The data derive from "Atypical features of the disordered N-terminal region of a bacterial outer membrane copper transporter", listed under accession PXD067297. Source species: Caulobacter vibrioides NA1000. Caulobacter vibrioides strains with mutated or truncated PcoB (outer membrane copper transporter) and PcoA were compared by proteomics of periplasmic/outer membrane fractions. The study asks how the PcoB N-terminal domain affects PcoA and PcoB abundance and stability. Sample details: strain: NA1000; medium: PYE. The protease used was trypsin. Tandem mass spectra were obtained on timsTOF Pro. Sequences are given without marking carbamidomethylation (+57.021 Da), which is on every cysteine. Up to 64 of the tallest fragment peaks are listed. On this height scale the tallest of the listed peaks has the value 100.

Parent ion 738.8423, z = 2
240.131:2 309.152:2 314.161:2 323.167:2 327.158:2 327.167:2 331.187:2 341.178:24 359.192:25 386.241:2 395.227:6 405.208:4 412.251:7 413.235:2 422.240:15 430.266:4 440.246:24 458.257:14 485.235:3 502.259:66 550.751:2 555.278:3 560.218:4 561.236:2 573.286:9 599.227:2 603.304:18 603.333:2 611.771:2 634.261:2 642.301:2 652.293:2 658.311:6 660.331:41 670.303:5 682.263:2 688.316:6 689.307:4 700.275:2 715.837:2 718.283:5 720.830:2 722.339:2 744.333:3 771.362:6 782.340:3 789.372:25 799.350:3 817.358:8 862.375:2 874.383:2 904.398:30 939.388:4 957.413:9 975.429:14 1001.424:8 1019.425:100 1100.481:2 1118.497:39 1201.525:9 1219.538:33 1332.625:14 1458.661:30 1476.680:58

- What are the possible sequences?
  GSLTVDDEGTPTER
Conf.: very strong, 99%

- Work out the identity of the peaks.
  b3-H2O at 240.131, b4-H2O at 341.178, b4 at 359.192, y3 at 405.208, a5 at 430.266, b5-H2O at 440.246, b5 at 458.257, y4-NH3 at 485.235, y4 at 502.259, y10-H2O²⁺ at 550.751, b6-H2O at 555.278, b6 at 573.286, y5 at 603.304, y12-NH3²⁺ at 658.311, y6 at 660.331, b7-H2O at 670.303, b7 at 688.316, y7-H2O at 771.362, y7 at 789.372, b8-H2O at 799.350, b8 at 817.358, b9 at 874.383, y8 at 904.398, b10-H2O at 957.413, b10 at 975.429, y9-H2O at 1001.424, y9 at 1019.425, y10-H2O at 1100.481, y10 at 1118.497, y11-H2O at 1201.525, y11 at 1219.538, y12 at 1332.625, p at 1476.680

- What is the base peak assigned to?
  Identity of m/z 1019.425: y9 - the last 9 residues (DDEGTPTER), charge 1+.

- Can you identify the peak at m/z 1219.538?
  m/z 1219.538 is assigned as y11, that is, the last 11 residues (TVDDEGTPTER), charge 1+.

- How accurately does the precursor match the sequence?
  Referenced to the computed m/z of 738.8443, the error is -2.7 ppm.